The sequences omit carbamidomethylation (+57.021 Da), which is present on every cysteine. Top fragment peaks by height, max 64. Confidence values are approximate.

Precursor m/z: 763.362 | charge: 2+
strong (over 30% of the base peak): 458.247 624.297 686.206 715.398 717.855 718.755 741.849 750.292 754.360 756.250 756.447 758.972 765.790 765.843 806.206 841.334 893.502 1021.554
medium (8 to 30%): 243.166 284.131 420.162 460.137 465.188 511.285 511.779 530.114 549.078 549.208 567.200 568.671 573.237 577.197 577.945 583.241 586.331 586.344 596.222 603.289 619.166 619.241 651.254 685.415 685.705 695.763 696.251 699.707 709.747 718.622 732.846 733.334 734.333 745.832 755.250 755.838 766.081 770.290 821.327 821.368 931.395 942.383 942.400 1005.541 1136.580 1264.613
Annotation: 458.247 y3, 586.344 y4, 685.415 y5, 756.447 y6, 893.502 y7, 1021.554 y9, 511.285 y9^2, 1136.580 y10, 770.290 b7, 841.334 b8, 754.360 precursor-H2O^2
Assignment: TCQDAGHAVKPWR (very strong)
Modifications: only the fixed ones
Molecular formula: C65H100N22O19S
Calculated monoisotopic mass: 1524.7256 Da
Share of listed intensity explained: 23%
Cleavages seen: 7 of 12
Neutral mass: 1524.709 Da

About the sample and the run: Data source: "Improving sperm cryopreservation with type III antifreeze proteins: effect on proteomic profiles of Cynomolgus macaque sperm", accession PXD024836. enzyme=trypsin. The mass spectrometer used for acquisition was timsTOF Pro.